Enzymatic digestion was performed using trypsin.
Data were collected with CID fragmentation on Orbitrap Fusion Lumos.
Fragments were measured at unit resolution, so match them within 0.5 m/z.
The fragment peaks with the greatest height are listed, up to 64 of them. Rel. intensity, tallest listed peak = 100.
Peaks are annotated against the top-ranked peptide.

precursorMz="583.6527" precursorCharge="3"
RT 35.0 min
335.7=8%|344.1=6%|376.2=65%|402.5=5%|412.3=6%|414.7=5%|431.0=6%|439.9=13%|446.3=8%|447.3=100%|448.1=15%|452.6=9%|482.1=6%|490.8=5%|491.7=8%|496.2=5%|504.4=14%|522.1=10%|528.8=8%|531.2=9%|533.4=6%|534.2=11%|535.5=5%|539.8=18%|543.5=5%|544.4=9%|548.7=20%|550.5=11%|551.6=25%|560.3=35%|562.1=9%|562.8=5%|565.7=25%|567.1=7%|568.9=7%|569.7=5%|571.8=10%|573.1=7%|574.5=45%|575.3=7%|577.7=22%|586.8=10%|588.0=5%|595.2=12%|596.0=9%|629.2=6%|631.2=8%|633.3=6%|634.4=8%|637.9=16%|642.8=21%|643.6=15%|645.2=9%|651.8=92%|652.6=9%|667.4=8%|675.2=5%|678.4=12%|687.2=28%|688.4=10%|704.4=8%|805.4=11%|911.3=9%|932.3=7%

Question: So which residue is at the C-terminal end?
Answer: Lysine (K)

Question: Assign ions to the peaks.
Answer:
m/z 376.2: y1
m/z 447.3: y2
m/z 448.1: y2 13C
m/z 531.2: b7^2 or y7^2
m/z 560.3: y3
m/z 577.7: p-18^3
m/z 595.2: b8^2
m/z 642.8: b9-18^2
m/z 651.8: b9^2
m/z 678.4: b10-18^2
m/z 688.4: y4
m/z 932.3: b6

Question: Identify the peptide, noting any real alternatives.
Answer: SQK[TMT6plex]DDEEQIAK[TMT6plex]
Estimated confidence: 99%